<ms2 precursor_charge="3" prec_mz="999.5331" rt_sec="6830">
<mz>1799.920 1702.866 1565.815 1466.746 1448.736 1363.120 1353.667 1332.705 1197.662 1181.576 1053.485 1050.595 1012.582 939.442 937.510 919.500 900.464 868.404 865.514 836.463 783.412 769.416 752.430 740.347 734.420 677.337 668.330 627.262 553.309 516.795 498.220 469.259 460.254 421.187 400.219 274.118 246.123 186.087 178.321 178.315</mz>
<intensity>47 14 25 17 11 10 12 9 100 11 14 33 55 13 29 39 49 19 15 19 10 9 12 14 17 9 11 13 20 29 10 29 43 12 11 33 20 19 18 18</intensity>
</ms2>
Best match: GQPKAAPSVTLFPPSSEELQANKATLVCL, probability 90%
PTMs: none; Theoretical neutral mass: 2995.5689 Da; Bond coverage: 8 of 28; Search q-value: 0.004; Stretches of unproven order: G1-Q2, P3-A6, P7-V9, P14-S16, E17-L29
Peak identities:
186.087 → b2
460.254 → b10-H2O^2+
469.259 → b10^2+
498.220 → int. PPSSE
516.795 → b11-H2O^2+
553.309 → b6
627.262 → int. PPSSEE
783.412 → b16^2+
836.463 → b9
900.464 → y17^2+
919.500 → b10-H2O
937.510 → b10
1050.595 → b11
1197.662 → b12
1702.866 → y16
1799.920 → y17

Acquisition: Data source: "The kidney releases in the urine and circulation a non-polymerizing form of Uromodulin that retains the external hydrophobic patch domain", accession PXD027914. The sample comes from Homo sapiens. Sample details: method: Orbitrap Fusion Lumos, chymotrypsin digest, EThcD. The peptides come from proteins digested with chymotrypsin. Fragmentation: HCD.